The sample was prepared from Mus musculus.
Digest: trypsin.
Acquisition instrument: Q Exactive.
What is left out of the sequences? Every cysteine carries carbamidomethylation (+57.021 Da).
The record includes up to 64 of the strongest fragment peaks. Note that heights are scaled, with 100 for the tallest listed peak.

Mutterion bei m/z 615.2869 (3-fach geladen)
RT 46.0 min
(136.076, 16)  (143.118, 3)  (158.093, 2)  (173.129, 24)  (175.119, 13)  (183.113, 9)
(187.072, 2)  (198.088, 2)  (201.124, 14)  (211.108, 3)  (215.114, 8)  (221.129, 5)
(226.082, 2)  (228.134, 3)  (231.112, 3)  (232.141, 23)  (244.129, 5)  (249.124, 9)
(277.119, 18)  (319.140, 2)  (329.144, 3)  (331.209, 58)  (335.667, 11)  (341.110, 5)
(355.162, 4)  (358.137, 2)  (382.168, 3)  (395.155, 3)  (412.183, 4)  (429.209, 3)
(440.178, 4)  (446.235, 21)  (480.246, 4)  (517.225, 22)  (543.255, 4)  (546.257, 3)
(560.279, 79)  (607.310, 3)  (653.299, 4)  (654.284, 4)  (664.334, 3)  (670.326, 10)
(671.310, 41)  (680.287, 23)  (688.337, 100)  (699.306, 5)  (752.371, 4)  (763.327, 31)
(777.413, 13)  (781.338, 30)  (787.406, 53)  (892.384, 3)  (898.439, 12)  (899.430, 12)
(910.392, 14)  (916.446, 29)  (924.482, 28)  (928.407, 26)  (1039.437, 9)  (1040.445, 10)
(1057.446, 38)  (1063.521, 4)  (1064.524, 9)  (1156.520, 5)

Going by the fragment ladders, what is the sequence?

Precursor m/z 615.2869, charge 3+, neutral mass 1842.839 Da.

y ions, from the C-terminus, starting at water plus a proton (19.018):
y1 175.119: +156.101 = R
y2 232.141: +57.022 = G
y3 331.209: +99.068 = V
y4 446.235: +115.026 = D
y5 560.279: +114.044 = N
y6 688.337: +128.058 = Q
y7 787.406: +99.069 = V
y8 916.446: +129.040 = E
y9 1063.521: +147.075 = F
MH+ - last y ion: 780.33 = an unresolved gap

b ions: N-terminus first, starting mass one proton (1.007):
b2 244.129: +243.122 = possibly D + K, or R + S
b ion 517.225: +273.096 = possibly C(+57.02) + L/I, or S + W
b ion 680.287: +163.062 = Y
b ion 781.338: +101.051 = T
b ion 928.407: +147.069 = F
b ion 1057.446: +129.039 = E
b ion 1156.520: +99.074 = V

Result: {243.122}{273.096}YTFEVQNDVGR, incomplete where a mass is shown.

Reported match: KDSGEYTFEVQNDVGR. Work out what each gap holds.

243.122: KD, 243.122 by calculation
273.096: SGE, 273.096 by calculation
Whole peptide: calculated 1842.838 Da, measured 1842.839.

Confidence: confident, 99%
Peak identities: 175.119 is y1, 232.141 is y2, 331.209 is y3, 446.235 is y4, 560.279 is y5, 688.337 is y6, 787.406 is y7, 916.446 is y8, 1063.521 is y9, 244.129 is b2, 517.225 is b5, 680.287 is b6, 781.338 is b7, 928.407 is b8, 1057.446 is b9, 1156.520 is b10, 158.093 is y1-NH3, 215.114 is y2-NH3, 429.209 is y4-NH3, 543.255 is y5-NH3, 670.326 is y6-H2O, 671.310 is y6-NH3, 335.667 is y6-H2O²⁺, 898.439 is y8-H2O, 899.430 is y8-NH3, 763.327 is b7-H2O, 382.168 is b7-H2O²⁺, 910.392 is b8-H2O, 1039.437 is b9-H2O, 187.072 is internal GE, 221.129 is internal TF-CO, 228.134 is internal VQ, 231.112 is internal TF-H2O, 249.124 is internal TF, 277.119 is internal FE, 329.144 is internal NDV, 358.137 is internal QND, 136.076 is Imm-Y, 1040.445 is b9-H2O isotope